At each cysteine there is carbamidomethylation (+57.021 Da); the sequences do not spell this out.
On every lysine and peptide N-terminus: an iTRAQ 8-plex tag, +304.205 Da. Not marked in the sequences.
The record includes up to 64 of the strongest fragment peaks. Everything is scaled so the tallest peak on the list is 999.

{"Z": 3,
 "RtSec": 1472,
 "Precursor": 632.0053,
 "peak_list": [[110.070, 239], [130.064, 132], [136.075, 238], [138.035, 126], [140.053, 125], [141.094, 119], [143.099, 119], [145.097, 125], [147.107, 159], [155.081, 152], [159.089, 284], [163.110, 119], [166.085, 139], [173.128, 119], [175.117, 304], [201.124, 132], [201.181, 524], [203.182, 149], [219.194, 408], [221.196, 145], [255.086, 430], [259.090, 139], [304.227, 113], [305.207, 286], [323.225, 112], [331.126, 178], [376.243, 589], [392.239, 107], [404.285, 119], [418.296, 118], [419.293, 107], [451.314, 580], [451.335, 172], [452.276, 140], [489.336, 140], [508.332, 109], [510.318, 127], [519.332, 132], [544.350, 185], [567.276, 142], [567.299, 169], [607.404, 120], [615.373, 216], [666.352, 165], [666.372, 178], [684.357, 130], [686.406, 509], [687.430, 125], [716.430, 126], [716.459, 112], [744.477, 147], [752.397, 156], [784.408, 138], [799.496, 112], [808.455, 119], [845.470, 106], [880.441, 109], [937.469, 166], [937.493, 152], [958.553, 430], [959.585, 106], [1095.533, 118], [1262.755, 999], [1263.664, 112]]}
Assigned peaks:
b1: 376.24
b5: 686.41
y1: 175.12
imm(Y): 136.08
b4: 615.37
y5: 567.30
y9: 937.47
y6: 666.35
y11: 1095.53
b6: 799.50
y8: 880.44
Sequence: APAAAISAGDVVTGYAR
Probability: 0.99
Modifications: only the fixed ones
Chemical formula: C76[13C]7H136N23[15N]O26
Monoisotopic mass: 1893.0263 Da
Precursor error: -17.0 ppm
Intensity explained: 21%
Backbone bonds with an ion: 9 of 16
Residues the ladder does not order: P2-A4, S7-A8, D10-V11, T13-A16

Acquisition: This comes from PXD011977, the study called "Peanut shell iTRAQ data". Taxonomy: Arachis hypogaea. Sample conditions: run type: fraction series; material: shell; extract: high-pH reversed-phase peptide fraction; itraq channels: mixed treatment conditions. The sample was digested using trypsin. Source instrument: TripleTOF 5600.